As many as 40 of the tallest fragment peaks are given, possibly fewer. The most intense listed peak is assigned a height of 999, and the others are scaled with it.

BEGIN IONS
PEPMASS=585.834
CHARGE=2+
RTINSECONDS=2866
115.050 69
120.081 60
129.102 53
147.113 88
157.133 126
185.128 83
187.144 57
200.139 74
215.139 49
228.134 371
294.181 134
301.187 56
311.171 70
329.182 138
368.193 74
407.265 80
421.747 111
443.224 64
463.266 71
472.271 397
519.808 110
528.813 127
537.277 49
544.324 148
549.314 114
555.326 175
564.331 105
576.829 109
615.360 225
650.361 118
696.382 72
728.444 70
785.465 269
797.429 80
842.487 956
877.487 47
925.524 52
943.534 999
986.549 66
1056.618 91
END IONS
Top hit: (carb)-ALTGGIAHLFK
ID confidence: good, 85%
Other candidates: n/a
Theoretical neutral mass: 1169.6557 Da
Share of listed intensity explained: 87%
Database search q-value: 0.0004
Protein match: Dihydrolipoyl dehydrogenase, mitochondrial (DLD, P09622)
Location: 133-143
Measured neutral mass: 1169.653 Da
Labelled peaks:
m/z 943.534: y9
m/z 842.487: y8
m/z 472.271: y9(2+)
m/z 228.134: b2
m/z 785.465: y7
m/z 615.360: y5
m/z 544.324: y4
m/z 329.182: b3
m/z 294.181: y2
m/z 528.813: y10(2+)
m/z 157.133: IA-28 internal
m/z 421.747: y8(2+)
m/z 519.808: y10-18(2+)
m/z 576.829: precursor-18(2+)
m/z 1056.618: y10
m/z 147.113: y1
m/z 185.128: IA internal
m/z 407.265: y3
m/z 200.139: a2
m/z 368.193: b4-18
m/z 463.266: y9-18(2+)
m/z 311.171: b3-18
m/z 728.444: y6
m/z 115.050: b1
m/z 443.224: b5
m/z 120.081: immonium F
m/z 187.144: LT-28 internal
m/z 301.187: a3
m/z 129.102: y1-18
m/z 925.524: y9-18
m/z 215.139: LT internal
m/z 877.487: b9

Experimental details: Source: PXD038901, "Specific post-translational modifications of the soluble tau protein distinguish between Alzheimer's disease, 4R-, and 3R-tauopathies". In terms of species, the sample is from Homo sapiens. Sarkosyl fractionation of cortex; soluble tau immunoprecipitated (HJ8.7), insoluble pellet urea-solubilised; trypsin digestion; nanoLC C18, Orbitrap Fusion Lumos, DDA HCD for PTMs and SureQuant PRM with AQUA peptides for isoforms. Conditions of this sample: material: post mortem brain cortex. For digestion, trypsin was used. Instrument: Orbitrap Fusion Lumos (fragmentation by HCD).